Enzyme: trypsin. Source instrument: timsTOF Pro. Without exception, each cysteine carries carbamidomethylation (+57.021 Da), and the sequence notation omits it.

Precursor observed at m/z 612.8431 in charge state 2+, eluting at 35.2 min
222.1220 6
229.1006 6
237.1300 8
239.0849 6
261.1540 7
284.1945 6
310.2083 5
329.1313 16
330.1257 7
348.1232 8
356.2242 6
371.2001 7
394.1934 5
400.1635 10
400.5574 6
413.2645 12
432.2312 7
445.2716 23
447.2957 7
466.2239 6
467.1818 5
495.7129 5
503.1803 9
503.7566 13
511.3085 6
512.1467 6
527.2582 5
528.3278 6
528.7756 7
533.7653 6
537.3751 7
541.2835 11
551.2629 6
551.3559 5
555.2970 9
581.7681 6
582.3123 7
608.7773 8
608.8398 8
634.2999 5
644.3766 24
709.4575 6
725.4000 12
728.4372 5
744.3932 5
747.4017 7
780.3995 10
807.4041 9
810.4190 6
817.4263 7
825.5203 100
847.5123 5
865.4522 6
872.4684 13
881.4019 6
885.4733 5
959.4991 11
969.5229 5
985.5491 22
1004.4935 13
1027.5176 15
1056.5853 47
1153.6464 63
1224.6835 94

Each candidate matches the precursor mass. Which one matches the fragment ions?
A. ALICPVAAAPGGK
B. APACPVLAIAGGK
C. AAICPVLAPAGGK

B fits best.

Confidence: 99%
Marked peaks: 222.1220 is b3-H2O, 261.1540 is y3, 284.1945 is int(VLA), 356.2242 is y8-NH3 2+, 400.1635 is b4, 413.2645 is y9 2+, 445.2716 is y5, 780.3995 is b8, 825.5203 is y9, 985.5491 is y10, 1056.5853 is y11, 1153.6464 is y12